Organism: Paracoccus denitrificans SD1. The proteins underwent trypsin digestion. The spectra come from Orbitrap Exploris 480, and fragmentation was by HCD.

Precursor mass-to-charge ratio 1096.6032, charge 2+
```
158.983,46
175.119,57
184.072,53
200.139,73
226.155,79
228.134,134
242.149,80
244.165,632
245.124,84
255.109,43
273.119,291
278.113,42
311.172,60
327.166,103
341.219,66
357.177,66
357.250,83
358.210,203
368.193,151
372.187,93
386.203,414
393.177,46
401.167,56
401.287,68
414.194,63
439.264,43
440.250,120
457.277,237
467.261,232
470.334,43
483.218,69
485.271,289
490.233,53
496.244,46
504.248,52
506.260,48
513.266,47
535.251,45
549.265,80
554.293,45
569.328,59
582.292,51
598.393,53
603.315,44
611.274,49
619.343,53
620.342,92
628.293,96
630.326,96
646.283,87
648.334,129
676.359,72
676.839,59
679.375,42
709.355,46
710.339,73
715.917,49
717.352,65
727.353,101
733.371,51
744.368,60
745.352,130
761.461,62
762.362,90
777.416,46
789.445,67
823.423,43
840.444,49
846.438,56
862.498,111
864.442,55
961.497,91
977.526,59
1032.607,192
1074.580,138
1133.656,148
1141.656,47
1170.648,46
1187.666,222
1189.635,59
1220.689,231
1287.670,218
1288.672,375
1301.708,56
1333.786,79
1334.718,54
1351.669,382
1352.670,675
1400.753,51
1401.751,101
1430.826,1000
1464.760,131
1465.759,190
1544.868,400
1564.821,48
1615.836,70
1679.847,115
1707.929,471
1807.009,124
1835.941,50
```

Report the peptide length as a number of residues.
21 residues in total.

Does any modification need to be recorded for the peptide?
None.

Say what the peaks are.
1430.826: y13, 244.165: y2, 1707.929: y15, 386.203: b5, 1544.868: y14, 273.119: b4, 485.271: b6, 457.277: a6, 467.261: b6-H2O, 1220.689: y11, 358.210: a5, 1032.607: y9, 368.193: b5-H2O, 1133.656: y10, 745.352: b8-NH3, 648.334: b7, 1807.009: y16, 862.498: y7, 630.326: b7-H2O, 620.342: a7, 245.124: a4, 357.250: y3, 242.149: int. QL, 226.155: y2-H2O, 341.219: int. GALV, 761.461: y6, 744.368: b8-H2O, 569.328: int. PLSTGI, 598.393: y5, 184.072: b3-H2O, 1835.941: b18, 715.917: y13++, 506.260: int. ITYQ, 393.177: int. TYQ, 255.109: b4-H2O, 470.334: y4, 278.113: int. YN

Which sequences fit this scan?
GSGALVYNPLSTGITYQLIPK
Reliability: 99%